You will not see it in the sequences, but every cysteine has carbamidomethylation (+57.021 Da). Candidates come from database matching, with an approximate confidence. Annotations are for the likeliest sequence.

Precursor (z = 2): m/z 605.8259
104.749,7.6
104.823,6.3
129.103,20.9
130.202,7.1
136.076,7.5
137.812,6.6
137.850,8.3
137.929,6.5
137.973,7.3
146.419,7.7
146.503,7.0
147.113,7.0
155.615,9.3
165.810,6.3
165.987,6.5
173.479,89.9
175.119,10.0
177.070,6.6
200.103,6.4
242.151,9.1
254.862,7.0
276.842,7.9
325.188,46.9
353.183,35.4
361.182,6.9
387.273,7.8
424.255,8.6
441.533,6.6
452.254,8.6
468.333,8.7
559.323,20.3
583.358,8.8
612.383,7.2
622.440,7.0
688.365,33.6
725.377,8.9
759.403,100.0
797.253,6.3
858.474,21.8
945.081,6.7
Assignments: 175.119 y1 +R; 387.273 y3 +VL; 559.323 y5 +GD; 688.365 y6 +E; 759.403 y7 +A; 858.474 y8 +V; 353.183 b4; 452.254 b5 +V; 325.188 a4; 424.255 a5; 242.151 internal GAL
Proposed peptide: [Gln->pyro-Glu]-QGALVAEGDVLR - 0.99
Calculated monoisotopic mass: 1209.6354 Da | Bond coverage: 6 of 11 | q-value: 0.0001 | Protein's organism: Nitratidesulfovibrio vulgaris

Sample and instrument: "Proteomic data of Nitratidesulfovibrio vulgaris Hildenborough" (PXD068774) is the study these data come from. Biological source: Nitratidesulfovibrio vulgaris str. Hildenborough. Sample conditions: strain: Hildenborough DSM 644; material: whole cell pellet; treatment: no sulfamethoxazole; dose: 0 µM; medium: hydrogen, acetate, sulfate; time: day 31, late stationary phase; extract: tryptic digest of crude extract. Digested with trypsin. The measurements used Orbitrap Fusion as the mass spectrometer and HCD for fragmentation.